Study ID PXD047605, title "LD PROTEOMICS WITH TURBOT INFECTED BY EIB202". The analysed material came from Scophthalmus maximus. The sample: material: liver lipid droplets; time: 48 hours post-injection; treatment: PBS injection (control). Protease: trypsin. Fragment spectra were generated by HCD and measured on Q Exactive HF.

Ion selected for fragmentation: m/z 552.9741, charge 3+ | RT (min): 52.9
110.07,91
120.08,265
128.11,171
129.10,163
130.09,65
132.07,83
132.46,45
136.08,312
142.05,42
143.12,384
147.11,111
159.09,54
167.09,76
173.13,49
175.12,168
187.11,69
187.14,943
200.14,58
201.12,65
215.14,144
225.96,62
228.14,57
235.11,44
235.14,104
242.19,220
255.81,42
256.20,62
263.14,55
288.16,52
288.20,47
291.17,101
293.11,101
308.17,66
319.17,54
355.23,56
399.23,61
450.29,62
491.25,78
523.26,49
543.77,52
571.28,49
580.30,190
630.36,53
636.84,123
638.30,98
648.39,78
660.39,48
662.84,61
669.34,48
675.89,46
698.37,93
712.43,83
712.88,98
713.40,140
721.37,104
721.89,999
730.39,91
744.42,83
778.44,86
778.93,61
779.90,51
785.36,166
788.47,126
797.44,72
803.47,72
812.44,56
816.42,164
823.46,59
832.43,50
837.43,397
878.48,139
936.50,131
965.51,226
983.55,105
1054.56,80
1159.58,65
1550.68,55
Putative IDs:
#1 TLGILH[Carbamidomethyl]SFTNEVIR, fairly high, 90%
Mass error: +0.6 ppm; Intensity explained: 41%; Stretches of unproven order: G3-I4, F8-T9, N10-V12
Assignments:
| m/z | ion |
|---|---|
| 175.12 | y1 |
| 288.20 | y2 |
| 630.36 | y5 |
| 878.48 | y7 |
| 965.51 | y8 |
| 1159.58 | y9 |
| 580.30 | y9++ |
| 636.84 | y10++ |
| 721.89 | y12++ |
| 778.44 | y13++ |
| 215.14 | b2 |
| 713.40 | y6-H2O |
| 712.88 | y12-H2O++ |
| 187.14 | a2 |
| 308.17 | int(LH[Carbamidomethyl]) |
| 110.07 | Imm-H |
| 120.08 | Imm-F |